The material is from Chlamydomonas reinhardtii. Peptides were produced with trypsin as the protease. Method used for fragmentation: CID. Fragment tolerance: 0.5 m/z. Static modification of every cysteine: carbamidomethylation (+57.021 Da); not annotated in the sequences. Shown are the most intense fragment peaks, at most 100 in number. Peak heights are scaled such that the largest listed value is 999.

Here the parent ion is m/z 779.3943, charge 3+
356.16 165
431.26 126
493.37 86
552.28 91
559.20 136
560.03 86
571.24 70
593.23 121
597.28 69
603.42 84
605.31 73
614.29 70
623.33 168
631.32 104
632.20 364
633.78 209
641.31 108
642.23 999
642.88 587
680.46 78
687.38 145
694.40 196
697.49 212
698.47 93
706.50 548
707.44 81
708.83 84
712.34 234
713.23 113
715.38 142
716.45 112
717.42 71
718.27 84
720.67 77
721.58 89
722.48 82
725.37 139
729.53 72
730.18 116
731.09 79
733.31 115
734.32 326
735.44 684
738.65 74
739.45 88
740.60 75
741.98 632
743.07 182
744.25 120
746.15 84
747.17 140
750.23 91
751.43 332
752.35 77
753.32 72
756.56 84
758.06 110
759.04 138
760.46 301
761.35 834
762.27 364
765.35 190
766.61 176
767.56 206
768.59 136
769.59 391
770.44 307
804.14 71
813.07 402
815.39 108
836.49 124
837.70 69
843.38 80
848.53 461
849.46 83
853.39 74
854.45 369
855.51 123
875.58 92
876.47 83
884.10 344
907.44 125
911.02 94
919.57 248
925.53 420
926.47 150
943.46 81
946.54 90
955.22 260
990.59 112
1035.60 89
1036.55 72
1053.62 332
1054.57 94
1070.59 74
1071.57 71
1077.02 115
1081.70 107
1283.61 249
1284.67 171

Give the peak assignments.
431.26: y3, 552.28: b7-18, 559.20: y4, 623.33: b8-18, 641.31: b8, 687.38: y5, 694.40: b9-18, 697.49: b16^2 or y11-18^2, 706.50: y11^2, 712.34: b9, 713.23: b9 M+1, 741.98: y12^2, 761.35: b17^2, 813.07: y14^2, 815.39: y6, 836.49: b11-18, 848.53: y15^2, 854.45: b11, 855.51: b11 M+1, 884.10: y16^2, 919.57: y17^2, 925.53: b12, 943.46: y7, 955.22: y18^2, 990.59: y19^2, 1035.60: b13-18, 1053.62: b13, 1054.57: b13 M+1, 1077.02: y21^2, 1081.70: b22^2, 1283.61: y10, 1284.67: y10 M+1

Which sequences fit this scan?
LATAAAAAAAAAQPDQQQQQQQR
Match confidence: 99%
Other candidates: nothing close